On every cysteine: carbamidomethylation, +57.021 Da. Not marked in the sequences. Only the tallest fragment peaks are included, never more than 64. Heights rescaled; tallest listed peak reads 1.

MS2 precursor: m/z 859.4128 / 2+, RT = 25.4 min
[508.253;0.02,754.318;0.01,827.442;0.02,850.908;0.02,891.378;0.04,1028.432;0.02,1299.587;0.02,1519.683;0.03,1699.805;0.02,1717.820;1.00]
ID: VVYGTGIHHMDFEGR
Estimated confidence: 90%
Modifications: none
Molecular formula: C76H112N22O22S
Mass error: +4.0 ppm
Intensity explained: 98%
Bonds covered: 6 of 14
Explained peaks:
[508.253;0.02 y4,754.318;0.01 y6,827.442;0.02 b8,850.908;0.02 parent-NH3 2+,891.378;0.04 y7,1028.432;0.02 y8,1299.587;0.02 y11,1519.683;0.03 y13,1699.805;0.02 unknown,1717.820;1.00 parent]

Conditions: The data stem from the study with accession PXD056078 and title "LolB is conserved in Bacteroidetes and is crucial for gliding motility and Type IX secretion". The sample is from Flavobacterium johnsoniae. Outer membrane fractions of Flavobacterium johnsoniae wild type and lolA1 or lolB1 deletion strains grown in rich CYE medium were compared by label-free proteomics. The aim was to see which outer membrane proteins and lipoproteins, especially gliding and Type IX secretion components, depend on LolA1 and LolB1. Cleaved with trypsin. The spectra were recorded on timsTOF Pro.